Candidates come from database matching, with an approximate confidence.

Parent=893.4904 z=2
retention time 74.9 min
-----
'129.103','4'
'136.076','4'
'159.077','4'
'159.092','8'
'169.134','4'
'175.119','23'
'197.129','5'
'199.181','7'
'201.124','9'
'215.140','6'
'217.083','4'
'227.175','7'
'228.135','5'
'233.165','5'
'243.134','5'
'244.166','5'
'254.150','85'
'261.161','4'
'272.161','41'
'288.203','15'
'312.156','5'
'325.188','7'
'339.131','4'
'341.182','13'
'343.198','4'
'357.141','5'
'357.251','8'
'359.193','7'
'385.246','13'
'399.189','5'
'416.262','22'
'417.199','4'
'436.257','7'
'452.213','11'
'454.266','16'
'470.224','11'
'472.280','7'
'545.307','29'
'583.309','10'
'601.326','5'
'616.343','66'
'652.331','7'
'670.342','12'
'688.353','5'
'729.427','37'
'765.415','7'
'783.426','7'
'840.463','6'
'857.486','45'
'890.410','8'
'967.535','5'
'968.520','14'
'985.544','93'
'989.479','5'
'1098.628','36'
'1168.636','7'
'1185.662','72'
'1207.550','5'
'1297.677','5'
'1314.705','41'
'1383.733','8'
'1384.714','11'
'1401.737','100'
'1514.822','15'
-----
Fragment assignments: b2 = 159.077, y1 = 175.119, int(TL-H2O) = 197.129, int(LL-CO) = 199.181, int(LS) = 201.124, int(TL) = 215.140, int(SE) = 217.083, int(LL) = 227.175, a3 = 244.166, b3-H2O = 254.150, b3 = 272.161, y2 = 288.203, a4 = 357.251, b4 = 385.246, y3 = 416.262, int(LSES) = 417.199, b5-H2O = 454.266, b5 = 472.280, y4 = 545.307, b6-H2O = 583.309, b6 = 601.326, y5 = 616.343, b7-H2O = 670.342, b7 = 688.353, y6 = 729.427, b8-H2O = 783.426, y7-NH3 = 840.463, y7 = 857.486, y8-H2O = 967.535, y8-NH3 = 968.520, y8 = 985.544, y9 = 1098.628, y10-NH3 = 1168.636, y10 = 1185.662, y11-NH3 = 1297.677, y11 = 1314.705, y12-H2O = 1383.733, y12-NH3 = 1384.714, y12 = 1401.737, y13 = 1514.822
Plausible peptides:
1. GTLLSESIQQIAEQLR (near certain, 99%)
Modifications: none
Calculated mass: 1784.9632 Da
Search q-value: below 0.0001
From protein: Amidohydrolase (GPY51_05600, A0A6L9JKC6)
Protein positions: 2-17
Measured neutral mass: 1784.966 Da

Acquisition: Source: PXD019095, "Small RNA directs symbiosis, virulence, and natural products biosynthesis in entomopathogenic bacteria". Origin (species): Photorhabdus laumondii. The digest was prepared with trypsin. Spectra were acquired on Q Exactive.